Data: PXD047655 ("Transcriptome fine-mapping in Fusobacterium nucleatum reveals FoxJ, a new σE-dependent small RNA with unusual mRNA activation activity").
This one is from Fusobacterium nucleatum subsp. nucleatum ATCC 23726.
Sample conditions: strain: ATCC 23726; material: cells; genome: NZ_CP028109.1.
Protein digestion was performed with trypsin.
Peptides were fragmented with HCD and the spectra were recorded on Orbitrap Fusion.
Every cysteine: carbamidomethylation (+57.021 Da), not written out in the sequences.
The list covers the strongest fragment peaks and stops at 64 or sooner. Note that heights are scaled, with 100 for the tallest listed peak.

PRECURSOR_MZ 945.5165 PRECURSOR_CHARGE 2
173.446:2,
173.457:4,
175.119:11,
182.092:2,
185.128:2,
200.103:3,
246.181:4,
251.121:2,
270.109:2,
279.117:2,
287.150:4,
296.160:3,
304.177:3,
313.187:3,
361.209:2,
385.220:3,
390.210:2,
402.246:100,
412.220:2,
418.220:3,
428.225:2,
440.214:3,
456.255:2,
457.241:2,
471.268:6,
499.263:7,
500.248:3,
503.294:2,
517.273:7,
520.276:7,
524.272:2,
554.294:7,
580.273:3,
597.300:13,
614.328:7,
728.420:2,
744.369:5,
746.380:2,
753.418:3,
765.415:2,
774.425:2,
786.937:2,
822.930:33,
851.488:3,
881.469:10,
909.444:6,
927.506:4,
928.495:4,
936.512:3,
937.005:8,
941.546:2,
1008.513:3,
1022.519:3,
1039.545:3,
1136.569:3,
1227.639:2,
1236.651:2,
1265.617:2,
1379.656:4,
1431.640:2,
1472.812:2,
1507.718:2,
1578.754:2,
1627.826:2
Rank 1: FRNPVRPGDTLIYDVK (confidence 0.90)
Elemental formula: C86H136N24O24
Monoisotopic mass: 1889.0159 Da
Precursor mass error: +1.3 ppm
Intensity explained: 26%
Bonds covered: 6 of 15
Source protein: 3-hydroxyacyl-[acyl-carrier-protein] dehydratase FabZ (fabZ, D5RAK3)
Species: Fusobacterium nucleatum
Interpreted peaks: 246.18 -> y2+ +VK, 361.21 -> y3+ +D, 524.27 -> y4+ +Y, 851.49 -> y7+ +TLI, 1472.81 -> y13+, 304.18 -> b2+ +FR, 418.22 -> b3+ +N, 1039.55 -> b9+, 520.28 -> b9++, 765.42 -> b13++, 822.93 -> b14++ +D, 287.15 -> b2-NH3+, 753.42 -> b6-NH3+, 1022.52 -> b9-NH3+, 1236.65 -> b11-NH3+, 1627.83 -> b14-NH3+, 936.51 -> prec-H2O++, 937.01 -> prec-NH3++, 270.11 -> internal PGD
Likely interfering peptide: QALAQNEQVYNELSQR, charge 2, m/z 945.97; its peaks: 175.12 -> y1+, 200.10 -> b2+, 313.19 -> b3+, 390.21 -> y3+, 503.29 -> y4+, 746.38 -> y6+, 909.44 -> y7+, 1008.51 -> y8+, 1136.57 -> y9+, 1265.62 -> y10+, 1379.66 -> y11+, 1507.72 -> y12+, 1578.75 -> y13+